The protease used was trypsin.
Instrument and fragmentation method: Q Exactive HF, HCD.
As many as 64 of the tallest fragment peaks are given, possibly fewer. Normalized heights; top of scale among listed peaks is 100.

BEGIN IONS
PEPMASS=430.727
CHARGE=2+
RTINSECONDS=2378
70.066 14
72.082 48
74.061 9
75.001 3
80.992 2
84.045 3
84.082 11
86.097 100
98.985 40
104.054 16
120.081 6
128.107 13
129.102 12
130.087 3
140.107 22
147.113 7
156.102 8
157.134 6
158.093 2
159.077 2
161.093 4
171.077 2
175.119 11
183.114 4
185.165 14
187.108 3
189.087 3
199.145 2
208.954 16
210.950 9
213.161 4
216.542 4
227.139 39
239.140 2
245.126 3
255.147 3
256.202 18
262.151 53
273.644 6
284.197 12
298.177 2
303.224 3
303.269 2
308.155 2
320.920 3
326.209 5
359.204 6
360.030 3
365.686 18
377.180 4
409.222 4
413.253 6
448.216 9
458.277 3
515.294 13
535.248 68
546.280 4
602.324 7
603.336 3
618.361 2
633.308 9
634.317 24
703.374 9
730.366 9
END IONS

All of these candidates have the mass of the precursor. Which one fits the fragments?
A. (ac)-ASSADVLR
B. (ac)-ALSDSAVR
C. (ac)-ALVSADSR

(ac)-ALVSADSR, labeled C. Matched b and y fragment ions: 1 for A, 3 for B and 8 for C.

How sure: 99%
Identified fragments:
imm V: 72.08
imm L/I: 86.10
y_1-NH3: 158.09
int(SA): 159.08
y_1: 175.12
int(LV-CO): 185.17
int(VS): 187.11
a_2: 199.15
int(LV): 213.16
b_2: 227.14
y_2-NH3: 245.13
y_2: 262.15
b_3: 326.21
y_3: 377.18
y_4: 448.22
y_5: 535.25
y_6: 634.32